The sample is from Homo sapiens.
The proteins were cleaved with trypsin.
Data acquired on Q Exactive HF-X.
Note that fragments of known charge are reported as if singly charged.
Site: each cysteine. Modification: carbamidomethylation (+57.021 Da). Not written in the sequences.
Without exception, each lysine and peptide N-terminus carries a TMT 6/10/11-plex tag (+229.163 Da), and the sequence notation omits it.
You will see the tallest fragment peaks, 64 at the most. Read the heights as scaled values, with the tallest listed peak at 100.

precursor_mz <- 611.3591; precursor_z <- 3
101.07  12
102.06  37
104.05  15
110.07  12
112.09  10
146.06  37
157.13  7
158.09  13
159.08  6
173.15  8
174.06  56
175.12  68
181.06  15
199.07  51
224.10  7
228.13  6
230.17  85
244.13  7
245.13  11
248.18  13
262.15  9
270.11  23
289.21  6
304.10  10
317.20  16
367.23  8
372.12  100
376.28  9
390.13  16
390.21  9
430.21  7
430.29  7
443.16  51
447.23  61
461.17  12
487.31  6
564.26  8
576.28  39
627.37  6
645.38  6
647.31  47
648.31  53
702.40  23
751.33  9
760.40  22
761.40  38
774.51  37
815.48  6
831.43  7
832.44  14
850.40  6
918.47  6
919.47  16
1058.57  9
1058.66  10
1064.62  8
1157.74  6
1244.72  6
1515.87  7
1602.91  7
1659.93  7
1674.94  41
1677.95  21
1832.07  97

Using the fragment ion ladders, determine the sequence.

The precursor ion (m/z 611.3591, charge 3+) has a neutral mass of 1831.055 Da.

y series from the C-terminal end, starting value H2O + H+ (19.018):
y1 175.12: +156.10 = R
y(n) 774.51: +599.39 = a gap that this step does not resolve
y(n) 1244.72: +470.21 = a gap that this step does not resolve
y(n) 1515.87: +271.15 = a gap that this step does not resolve
End of the y ladder to MH+: 316.19 = S with the terminal +229.16

The b-ion series, read from the N-terminus, with a start of 1.007 (one proton):
b1 317.20: +316.19 = S with the terminal +229.16
b2 430.29: +113.09 = L/I
b3 487.31: +57.02 = G
b5 645.38: +158.07 = tentatively A + S, or G + T, order unknown
b6 702.40: +57.02 = G
b7 815.48: +113.08 = L/I
b9 1058.57: +243.09 = tentatively D + Q, or E + N, or G + W, order unknown

b 487.31 plus y 1244.72 differs from the neutral mass plus two protons by 101.04 = T
b 645.38 plus y 1244.72 differs from the neutral mass plus two protons by 57.03 = G

What the steps support is SLGTGGL<gap 243.09><gap 599.39>R; they leave the rest open. Each L may be isoleucine.

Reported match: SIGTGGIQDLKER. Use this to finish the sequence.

QD weighs 243.086, for the gap of 243.09.
LK(+229.16)E weighs 599.385, for the gap of 599.39.
Total: 1831.057 Da calculated, 1831.055 Da from the precursor.

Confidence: secure
Labelled peaks: imm. Q = 101.07 | imm. E = 102.06 | imm. R-NH3 = 112.09 | y1-NH3 = 158.09 | y1 = 175.12 | cleaved tag = 230.17 | a1 = 289.21 | b1 = 317.20 | b2 = 430.29 | b3 = 487.31 | b5-H2O = 627.37 | b5 = 645.38 | b6 = 702.40 | y4 = 774.51 | b7 = 815.48 | b9 = 1058.57 | y9 = 1244.72 | y12 = 1515.87 | prec = 1832.07